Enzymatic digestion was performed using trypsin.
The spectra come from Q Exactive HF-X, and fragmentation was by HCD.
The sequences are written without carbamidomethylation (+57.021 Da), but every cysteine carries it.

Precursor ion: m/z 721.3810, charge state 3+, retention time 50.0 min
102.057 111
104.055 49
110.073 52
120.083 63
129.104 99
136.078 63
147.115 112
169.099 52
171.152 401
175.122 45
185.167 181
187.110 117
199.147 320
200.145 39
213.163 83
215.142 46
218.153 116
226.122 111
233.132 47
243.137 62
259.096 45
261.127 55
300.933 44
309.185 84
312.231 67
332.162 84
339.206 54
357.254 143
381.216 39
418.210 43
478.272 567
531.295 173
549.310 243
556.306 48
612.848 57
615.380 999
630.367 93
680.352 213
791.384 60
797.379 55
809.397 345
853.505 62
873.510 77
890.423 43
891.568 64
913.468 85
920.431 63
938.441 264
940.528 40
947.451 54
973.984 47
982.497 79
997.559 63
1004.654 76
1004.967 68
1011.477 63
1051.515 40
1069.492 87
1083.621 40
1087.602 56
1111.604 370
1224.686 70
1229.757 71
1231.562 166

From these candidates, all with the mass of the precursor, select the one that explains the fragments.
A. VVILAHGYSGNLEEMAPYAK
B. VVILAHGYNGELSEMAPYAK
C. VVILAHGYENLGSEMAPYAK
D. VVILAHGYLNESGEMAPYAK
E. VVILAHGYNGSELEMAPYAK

The answer is VVILAHGYSGNLEEMAPYAK, option A. Matched ions (b and y): 17 for A, 11 for B, 11 for C, 11 for D and 14 for E.

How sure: 0.99
Fragment ions: imm(E) at 102.057; imm(M) at 104.055; imm(H) at 110.073; y1-18 at 129.104; imm(Y) at 136.078; y1 at 147.115; internal AP at 169.099; a2 at 171.152; internal VI-28 at 185.167; b2 at 199.147; internal VI at 213.163; internal LE-28 at 215.142; y2 at 218.153; internal PY-28 at 233.132; internal LE at 243.137; internal EE at 259.096; internal PY at 261.127; b3 at 312.231; internal APY at 332.162; y3 at 381.216; y4 at 478.272; y5 at 549.310; b11^2 at 556.306; b12^2 at 612.848; y6 at 680.352; y7-18 at 791.384; y7 at 809.397; b8 at 853.505; y8-18 at 920.431; y8 at 938.441; y18-17^2 at 973.984; y18^2 at 982.497; b10 at 997.559; b11 at 1111.604; b12 at 1224.686